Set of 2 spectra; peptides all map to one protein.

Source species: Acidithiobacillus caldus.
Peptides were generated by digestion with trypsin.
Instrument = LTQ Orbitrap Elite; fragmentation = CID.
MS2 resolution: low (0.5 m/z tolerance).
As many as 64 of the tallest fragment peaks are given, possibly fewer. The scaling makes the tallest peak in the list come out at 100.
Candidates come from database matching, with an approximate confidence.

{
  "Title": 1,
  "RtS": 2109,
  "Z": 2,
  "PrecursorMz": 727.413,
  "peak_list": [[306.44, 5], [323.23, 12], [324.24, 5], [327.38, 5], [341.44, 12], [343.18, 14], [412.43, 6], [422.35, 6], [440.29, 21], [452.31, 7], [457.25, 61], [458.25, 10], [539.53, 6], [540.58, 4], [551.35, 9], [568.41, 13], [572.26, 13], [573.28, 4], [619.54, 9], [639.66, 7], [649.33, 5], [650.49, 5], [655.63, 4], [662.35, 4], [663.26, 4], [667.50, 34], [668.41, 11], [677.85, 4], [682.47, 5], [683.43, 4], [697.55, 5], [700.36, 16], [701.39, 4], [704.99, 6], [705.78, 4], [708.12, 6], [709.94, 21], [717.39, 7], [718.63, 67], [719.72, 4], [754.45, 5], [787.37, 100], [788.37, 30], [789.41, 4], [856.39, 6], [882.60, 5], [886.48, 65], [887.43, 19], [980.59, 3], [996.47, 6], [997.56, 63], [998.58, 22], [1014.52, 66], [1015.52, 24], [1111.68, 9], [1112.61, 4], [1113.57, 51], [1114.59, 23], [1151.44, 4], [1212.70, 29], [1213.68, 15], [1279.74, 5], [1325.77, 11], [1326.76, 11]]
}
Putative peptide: KLVVQVSQDNPAR
How sure: near certain, 99%
Could also be: n/a
Fragment annotation: 323.23 b3-H2O, 343.18 y3, 412.43 a4, 422.35 b4-H2O, 440.29 b4 or y4-NH3, 457.25 y4, 458.25 y4 isotope, 551.35 b5-NH3, 568.41 b5, 572.26 y5, 573.28 y5 isotope, 667.50 b6, 668.41 b6 isotope, 682.47 y6-H2O, 700.36 y6, 701.39 y6 isotope, 718.63 parent-H2O²⁺, 754.45 b7, 787.37 y7, 788.37 y7 isotope, 882.60 b8, 886.48 y8, 887.43 y8 isotope, 980.59 b9-NH3, 996.47 y9-H2O, 997.56 b9, 998.58 b9 isotope, 1014.52 y9, 1015.52 y9 isotope, 1111.68 b10, 1112.61 b10 isotope, 1113.57 y10, 1114.59 y10 isotope, 1212.70 y11, 1213.68 y11 isotope, 1279.74 b12, 1325.77 y12, 1326.76 y12 isotope

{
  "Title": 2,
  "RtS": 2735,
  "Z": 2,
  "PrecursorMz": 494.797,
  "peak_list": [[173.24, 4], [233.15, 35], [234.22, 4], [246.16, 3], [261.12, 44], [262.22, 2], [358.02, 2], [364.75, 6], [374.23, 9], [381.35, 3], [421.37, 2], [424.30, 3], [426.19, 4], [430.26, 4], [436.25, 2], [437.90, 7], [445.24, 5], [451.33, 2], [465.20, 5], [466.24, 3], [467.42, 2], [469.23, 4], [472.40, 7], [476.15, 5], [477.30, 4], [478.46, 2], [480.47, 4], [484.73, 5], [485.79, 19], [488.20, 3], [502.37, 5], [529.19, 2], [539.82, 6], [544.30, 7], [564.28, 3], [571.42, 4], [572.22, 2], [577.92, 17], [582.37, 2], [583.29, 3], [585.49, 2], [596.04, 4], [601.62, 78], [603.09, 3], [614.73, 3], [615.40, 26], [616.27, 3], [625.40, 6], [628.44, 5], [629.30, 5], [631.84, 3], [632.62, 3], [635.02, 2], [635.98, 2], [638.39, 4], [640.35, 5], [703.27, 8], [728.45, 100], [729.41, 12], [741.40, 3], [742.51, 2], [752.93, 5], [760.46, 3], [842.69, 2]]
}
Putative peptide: FLLANSPVK
How sure: near certain, 99%
Could also be: n/a
Fragment annotation: 233.15 a2, 246.16 y2, 261.12 b2, 374.23 b3, 430.26 y4, 445.24 b4, 485.79 parent-H2O²⁺, 544.30 y5, 615.40 y6, 616.27 y6 isotope, 728.45 y7, 729.41 y7 isotope

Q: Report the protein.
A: Uncharacterized protein (BAE27_10560, A0A1E7YLE7).

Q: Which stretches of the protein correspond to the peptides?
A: KLVVQVSQDNPAR (45-57), FLLANSPVK (90-98).

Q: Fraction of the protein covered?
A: The coverage comes to 22 of 158 residues, or 14%.